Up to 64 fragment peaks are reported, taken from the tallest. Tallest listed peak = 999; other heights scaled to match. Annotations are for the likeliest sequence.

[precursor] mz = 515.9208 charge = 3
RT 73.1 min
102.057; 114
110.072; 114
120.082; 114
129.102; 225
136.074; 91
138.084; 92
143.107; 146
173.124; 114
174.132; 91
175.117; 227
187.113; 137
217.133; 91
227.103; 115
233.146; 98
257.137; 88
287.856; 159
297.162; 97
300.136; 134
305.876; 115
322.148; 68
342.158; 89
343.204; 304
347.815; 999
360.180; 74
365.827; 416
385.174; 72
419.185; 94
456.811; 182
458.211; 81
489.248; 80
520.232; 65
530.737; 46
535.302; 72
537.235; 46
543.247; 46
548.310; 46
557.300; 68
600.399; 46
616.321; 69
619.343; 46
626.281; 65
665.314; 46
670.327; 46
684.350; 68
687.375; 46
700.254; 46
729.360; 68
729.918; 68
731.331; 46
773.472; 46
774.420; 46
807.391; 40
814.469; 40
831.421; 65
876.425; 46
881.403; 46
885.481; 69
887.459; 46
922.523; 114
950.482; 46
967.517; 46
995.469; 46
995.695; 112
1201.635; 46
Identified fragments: immonium F (120.082), y1 (175.117), y3 (343.204), y5 (557.300), b7 (670.327), y7 (729.360), y8 (876.425)
Peptide: GISSLDPFGDVDPAR
Confidence: fairly confident, 90%
Mods: none
Formula: C67H104N18O24
Precursor mass error: -4.2 ppm
From protein: Nitrate reductase beta chain (Cgl1188, Q8NR69)
Location: 471-485
Organism: Corynebacterium glutamicum
Order taken from the database: G1-P7, G9-D10, V11-D12, P13-A14

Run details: Biological source: Corynebacterium glutamicum ATCC 13032. Sample details: strain: ATCC 13032; genotype: wild type; material: cells; medium: glucose minimal medium; time: late exponential phase; treatment: regular iron; dose: 36 µM iron. The protease here was trypsin. Data acquired on TripleTOF 6600.